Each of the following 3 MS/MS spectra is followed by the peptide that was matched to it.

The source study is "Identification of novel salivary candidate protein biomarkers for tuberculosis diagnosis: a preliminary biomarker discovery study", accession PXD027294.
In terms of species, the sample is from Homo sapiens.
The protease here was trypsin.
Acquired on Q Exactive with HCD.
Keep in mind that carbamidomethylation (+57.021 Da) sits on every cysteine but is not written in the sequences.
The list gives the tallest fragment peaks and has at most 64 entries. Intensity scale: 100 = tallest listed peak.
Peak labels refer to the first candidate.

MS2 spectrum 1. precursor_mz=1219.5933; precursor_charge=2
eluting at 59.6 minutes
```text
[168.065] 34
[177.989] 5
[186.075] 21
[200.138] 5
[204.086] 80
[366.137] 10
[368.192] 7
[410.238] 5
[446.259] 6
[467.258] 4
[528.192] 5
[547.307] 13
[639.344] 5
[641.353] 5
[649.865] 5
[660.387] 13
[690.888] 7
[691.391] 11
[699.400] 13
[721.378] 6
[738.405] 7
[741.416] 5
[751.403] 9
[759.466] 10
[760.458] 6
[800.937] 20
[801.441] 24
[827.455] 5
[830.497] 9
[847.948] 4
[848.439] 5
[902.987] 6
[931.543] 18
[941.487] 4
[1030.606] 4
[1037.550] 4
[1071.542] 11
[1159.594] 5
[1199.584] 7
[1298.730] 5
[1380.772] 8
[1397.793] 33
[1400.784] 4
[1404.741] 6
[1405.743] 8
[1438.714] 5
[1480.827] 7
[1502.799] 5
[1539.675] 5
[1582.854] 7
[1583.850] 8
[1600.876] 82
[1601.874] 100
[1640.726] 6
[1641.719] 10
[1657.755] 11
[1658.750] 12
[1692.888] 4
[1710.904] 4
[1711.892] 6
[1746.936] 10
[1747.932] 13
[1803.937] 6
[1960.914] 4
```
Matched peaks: 547.307 [y5+], 660.387 [y6+ +L], 759.466 [y7+ +V], 830.497 [y8+ +A], 931.543 [y9+ +T], 1030.606 [y10+ +V], 1298.730 [y13+ +PGN], 649.865 [y13++], 368.192 [b4+], 467.258 [b5+ +V], 639.344 [b7+ +TA], 738.405 [b8+ +V], 1037.550 [b11+ +LGE], 641.353 [y13-NH3++], 721.378 [b8-NH3+], 168.065 [ox HexNAc-2H2O], 186.075 [ox HexNAc-H2O], 204.086 [ox HexNAc], 366.137 [ox HexHexNAc], 528.192 [ox Hex2HexNAc], 699.400 [Y0++], 800.937 [Y1++], 1397.793 [Y0+], 1600.876 [Y1+], 1746.936 [Y1+Fuc+], 1803.937 [Y2+], 801.441 [Y1++ isotope], 1601.874 [Y1+ isotope], 1747.932 [Y1+Fuc+ isotope]
Peptide: VPGN(HexNAc2Hex3Fuc1)VTAVLGETLK selected as M+2
P(correct): 0.90
From protein: Polymeric immunoglobulin receptor (PIGR, P01833)
Location: 466-479
Species: Homo sapiens

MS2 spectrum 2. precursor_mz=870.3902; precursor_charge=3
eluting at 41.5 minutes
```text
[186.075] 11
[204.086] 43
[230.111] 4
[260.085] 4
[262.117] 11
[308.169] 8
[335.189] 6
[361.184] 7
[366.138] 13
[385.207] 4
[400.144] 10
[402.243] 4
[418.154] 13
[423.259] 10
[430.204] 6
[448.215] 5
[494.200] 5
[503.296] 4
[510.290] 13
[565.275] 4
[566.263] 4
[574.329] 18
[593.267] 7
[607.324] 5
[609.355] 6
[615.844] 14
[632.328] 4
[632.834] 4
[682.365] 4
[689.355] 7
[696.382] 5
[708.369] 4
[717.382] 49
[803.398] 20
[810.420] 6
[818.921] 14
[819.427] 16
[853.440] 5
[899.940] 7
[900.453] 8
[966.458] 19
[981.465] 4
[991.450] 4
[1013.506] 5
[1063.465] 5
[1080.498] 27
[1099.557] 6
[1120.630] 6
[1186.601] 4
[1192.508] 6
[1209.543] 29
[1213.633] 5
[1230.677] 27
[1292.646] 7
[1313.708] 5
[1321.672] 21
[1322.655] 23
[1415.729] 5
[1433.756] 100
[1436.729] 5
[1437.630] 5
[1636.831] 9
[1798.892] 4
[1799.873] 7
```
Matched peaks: 335.189 [y3+ +STK], 696.382 [y6+ +FTI], 810.420 [y7+ +N], 308.169 [b3+ +LGH], 682.365 [b6+ +INF], 186.075 [ox HexNAc-H2O], 204.086 [ox HexNAc], 366.138 [ox HexHexNAc], 615.844 [Y0++], 717.382 [Y1++], 818.921 [Y2++], 899.940 [Y3++], 1230.677 [Y0+], 1433.756 [Y1+], 1636.831 [Y2+], 1798.892 [Y3+], 262.117 [internal NF], 819.427 [Y2++ isotope]
Peptide: LGHIN(HexNAc2Hex6)FTISTK
P(correct): 0.90
From protein: Alpha-2-macroglobulin-like protein 1 (A2ML1, A8K2U0)
Location: 863-873
Species: Homo sapiens

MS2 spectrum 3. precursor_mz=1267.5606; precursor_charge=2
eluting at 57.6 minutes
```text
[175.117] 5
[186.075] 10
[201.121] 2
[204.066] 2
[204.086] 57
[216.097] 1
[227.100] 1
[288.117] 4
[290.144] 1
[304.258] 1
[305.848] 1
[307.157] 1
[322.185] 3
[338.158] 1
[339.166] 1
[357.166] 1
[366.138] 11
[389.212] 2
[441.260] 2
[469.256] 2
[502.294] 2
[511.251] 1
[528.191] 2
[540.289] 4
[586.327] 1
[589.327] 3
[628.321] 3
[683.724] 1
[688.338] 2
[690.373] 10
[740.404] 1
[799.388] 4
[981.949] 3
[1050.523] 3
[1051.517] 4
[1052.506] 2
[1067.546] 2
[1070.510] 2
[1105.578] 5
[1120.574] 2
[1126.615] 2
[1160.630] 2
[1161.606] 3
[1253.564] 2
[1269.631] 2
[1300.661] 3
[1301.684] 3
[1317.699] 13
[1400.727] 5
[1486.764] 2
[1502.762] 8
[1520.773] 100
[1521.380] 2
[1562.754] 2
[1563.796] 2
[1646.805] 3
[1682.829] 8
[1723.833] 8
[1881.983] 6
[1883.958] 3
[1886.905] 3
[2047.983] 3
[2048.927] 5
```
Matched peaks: 175.117 [y1+ +R], 290.144 [y2+ +D], 389.212 [y3+ +V], 502.294 [y4+ +I], 589.327 [y5+ +S], 690.373 [y6+ +T], 288.117 [b3+ +TGE], 628.321 [b6+ +INI], 186.075 [ox HexNAc-H2O], 204.086 [ox HexNAc], 366.138 [ox HexHexNAc], 528.191 [ox Hex2HexNAc], 1317.699 [Y0+], 1520.773 [Y1+], 1723.833 [Y2+], 201.121 [internal SI]
Peptide: TGEIN(HexNAc2Hex5)ITSIVDR
P(correct): 0.90
From protein: Desmoglein-1 (DSG1, Q02413)
Location: 106-117
Species: Homo sapiens